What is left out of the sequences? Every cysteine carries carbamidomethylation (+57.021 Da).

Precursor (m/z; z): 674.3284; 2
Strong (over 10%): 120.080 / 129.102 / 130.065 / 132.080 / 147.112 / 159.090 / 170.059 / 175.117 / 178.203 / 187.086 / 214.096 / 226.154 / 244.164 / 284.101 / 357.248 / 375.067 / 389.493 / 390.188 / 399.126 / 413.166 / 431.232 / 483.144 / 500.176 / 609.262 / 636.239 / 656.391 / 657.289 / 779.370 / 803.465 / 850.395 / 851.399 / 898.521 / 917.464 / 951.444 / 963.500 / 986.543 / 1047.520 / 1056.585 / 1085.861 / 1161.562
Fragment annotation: y1 +K at 147.112; y2 +P at 244.164; y3 +I at 357.248; y6 +GLE at 656.391; y7 +F at 803.465; y9 +DE at 1047.520; y10 +N at 1161.562; y1-H2O at 129.102; y2-H2O at 226.154; b2-NH3 at 284.101; b3-NH3 at 399.126; Imm-F at 120.080; Imm-W at 159.090
Peptide matches:
  WNDEFGLEIPK (0.90)
Modifications: none | Elemental formula: C63H90N14O19 | Theoretical neutral mass: 1346.6507 Da | Mass error: -6.2 ppm | Explained intensity: 52% | Cleavages seen: 7 of 10 | Taxon: Saccharomyces cerevisiae | Precursor neutral mass: 1346.642 Da | Residues whose order the peaks leave open: D3-E4, G6-E8

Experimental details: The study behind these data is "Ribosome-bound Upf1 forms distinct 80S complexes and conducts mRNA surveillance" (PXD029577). The biological material was derived from Saccharomyces cerevisiae. The protease used was trypsin.